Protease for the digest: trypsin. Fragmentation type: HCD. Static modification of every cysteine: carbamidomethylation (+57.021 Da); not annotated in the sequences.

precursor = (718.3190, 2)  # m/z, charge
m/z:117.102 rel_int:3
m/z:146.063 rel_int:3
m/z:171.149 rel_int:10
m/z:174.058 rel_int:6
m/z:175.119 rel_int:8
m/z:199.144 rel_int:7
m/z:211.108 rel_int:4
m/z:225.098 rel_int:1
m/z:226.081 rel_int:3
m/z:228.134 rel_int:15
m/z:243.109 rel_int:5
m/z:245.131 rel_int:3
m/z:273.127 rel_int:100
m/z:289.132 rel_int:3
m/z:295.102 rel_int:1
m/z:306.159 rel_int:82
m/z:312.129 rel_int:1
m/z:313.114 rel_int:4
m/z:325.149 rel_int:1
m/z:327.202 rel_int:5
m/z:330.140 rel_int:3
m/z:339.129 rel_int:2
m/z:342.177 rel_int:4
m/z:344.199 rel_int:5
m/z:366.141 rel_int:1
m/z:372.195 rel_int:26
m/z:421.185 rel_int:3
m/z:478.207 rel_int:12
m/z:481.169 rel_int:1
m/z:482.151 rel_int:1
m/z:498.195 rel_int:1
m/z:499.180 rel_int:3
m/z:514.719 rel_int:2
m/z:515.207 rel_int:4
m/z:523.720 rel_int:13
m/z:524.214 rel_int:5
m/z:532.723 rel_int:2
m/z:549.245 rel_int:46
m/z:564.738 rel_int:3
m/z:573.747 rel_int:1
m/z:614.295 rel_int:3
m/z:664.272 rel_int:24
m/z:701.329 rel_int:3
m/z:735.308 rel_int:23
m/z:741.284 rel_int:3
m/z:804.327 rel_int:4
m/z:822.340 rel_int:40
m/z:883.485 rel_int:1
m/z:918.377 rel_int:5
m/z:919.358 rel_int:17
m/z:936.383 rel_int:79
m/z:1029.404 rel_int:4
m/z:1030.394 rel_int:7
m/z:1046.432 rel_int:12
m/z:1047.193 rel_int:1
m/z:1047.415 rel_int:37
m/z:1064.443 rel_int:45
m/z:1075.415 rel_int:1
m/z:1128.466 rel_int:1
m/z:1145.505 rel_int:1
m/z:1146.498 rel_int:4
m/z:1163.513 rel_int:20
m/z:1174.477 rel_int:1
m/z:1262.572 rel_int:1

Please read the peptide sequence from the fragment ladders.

The 2+ precursor at m/z 718.3190 corresponds to a neutral mass of 1434.623 Da.

y series (read from the C-terminus; start 19.018, water plus a proton):
y1 175.119: +156.101 = R
y2 306.159: +131.040 = M
y3 421.185: +115.026 = D
y4 478.207: +57.022 = G
y5 549.245: +71.038 = A
y6 664.272: +115.027 = D
y7 735.308: +71.036 = A
y8 822.340: +87.032 = S
y9 936.383: +114.043 = N
y10 1064.443: +128.060 = Q
y11 1163.513: +99.070 = V
y12 1262.572: +99.059 = V
From the end of the y ladder to the whole peptide (MH+): 173.06 = M with the terminal +42.01

Reading the b ions from the N-terminus, with a proton (1.007) as the start:
b1 174.058: +173.051 = M with the terminal +42.01
b2 273.127: +99.069 = V
b3 372.195: +99.068 = V
b5 614.295: +242.100 = a gap, perhaps N + Q
b6 701.329: +87.034 = S

Matched to (+42.01)-MVVQNSADAGDMR, 1434.623 Da calc.

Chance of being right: 0.99
Ion assignments: 146.063 [a1] | 171.149 [VV-CO internal] | 174.058 [b1] | 175.119 [y1] | 199.144 [VV internal] | 228.134 [VQ internal] | 243.109 [QN internal] | 245.131 [a2] | 273.127 [b2] | 289.132 [y2-NH3] | 306.159 [y2] | 312.129 [QNS-H2O internal] | 327.202 [VVQ internal] | 330.140 [QNS internal] | 342.177 [VQN internal] | 344.199 [a3] | 372.195 [b3] | 421.185 [y3] | 478.207 [y4] | 523.720 [y10-H2O²⁺] | 524.214 [y10-NH3²⁺] | 532.723 [y10²⁺] | 549.245 [y5] | 573.747 [y11-NH3²⁺] | 614.295 [b5] | 664.272 [y6] | 701.329 [b6] | 735.308 [y7] | 804.327 [y8-H2O] | 822.340 [y8] | 918.377 [y9-H2O] | 919.358 [y9-NH3] | 936.383 [y9] | 1046.432 [y10-H2O] | 1047.415 [y10-NH3] | 1064.443 [y10] | 1145.505 [y11-H2O] | 1163.513 [y11] | 1262.572 [y12]